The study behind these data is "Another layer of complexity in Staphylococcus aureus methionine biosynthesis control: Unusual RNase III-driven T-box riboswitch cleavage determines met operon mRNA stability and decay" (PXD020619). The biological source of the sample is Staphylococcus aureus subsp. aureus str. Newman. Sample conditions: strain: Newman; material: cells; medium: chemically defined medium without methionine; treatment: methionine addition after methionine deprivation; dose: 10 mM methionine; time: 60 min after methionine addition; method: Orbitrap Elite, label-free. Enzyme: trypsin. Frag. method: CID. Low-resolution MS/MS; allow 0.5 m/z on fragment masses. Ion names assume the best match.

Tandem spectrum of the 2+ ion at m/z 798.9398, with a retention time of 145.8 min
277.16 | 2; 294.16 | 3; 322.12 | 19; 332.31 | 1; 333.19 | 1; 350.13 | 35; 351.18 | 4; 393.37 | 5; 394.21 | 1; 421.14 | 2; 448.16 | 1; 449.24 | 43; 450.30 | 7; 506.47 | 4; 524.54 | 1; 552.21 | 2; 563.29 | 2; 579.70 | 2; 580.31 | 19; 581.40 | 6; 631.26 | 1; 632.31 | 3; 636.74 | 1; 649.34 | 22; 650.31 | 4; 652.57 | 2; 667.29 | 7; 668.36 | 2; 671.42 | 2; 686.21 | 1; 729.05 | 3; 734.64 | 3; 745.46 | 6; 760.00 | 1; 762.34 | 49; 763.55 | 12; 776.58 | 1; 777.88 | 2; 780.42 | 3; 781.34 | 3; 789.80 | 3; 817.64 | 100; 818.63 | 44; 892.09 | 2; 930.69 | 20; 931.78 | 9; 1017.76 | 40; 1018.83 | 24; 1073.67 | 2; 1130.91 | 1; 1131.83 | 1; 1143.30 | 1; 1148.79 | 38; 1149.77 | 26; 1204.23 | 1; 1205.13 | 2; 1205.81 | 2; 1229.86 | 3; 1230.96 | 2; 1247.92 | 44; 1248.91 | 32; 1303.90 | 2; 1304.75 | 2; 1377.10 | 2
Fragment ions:
294.16	y2
393.37	y3
506.47	y4
817.64	y7
930.69	y8
1017.76	y9
1148.79	y10
1247.92	y11
350.13	b2
449.24	b3
580.31	b4
667.29	b5
780.42	b6
1303.90	b11
277.16	y2-NH3
1229.86	y11-H2O
649.34	b5-H2O
1073.67	b9-H2O
322.12	a2
351.18	b2 isotope
394.21	y3 isotope
450.30	b3 isotope
581.40	b4 isotope
668.36	b5 isotope
818.63	y7 isotope
931.78	y8 isotope
1018.83	y9 isotope
1149.77	y10 isotope
1230.96	y11-H2O isotope
1248.91	y11 isotope
1304.75	b11 isotope
Proposed peptide: [Carbamidomethyl]-YEVMSIPTLIVFK
Certainty: leaning, 70%
Close rivals: YE[Carbamidomethyl]VMSIPTLIVFK - doubtful, 15%
The site of the modification is ambiguous.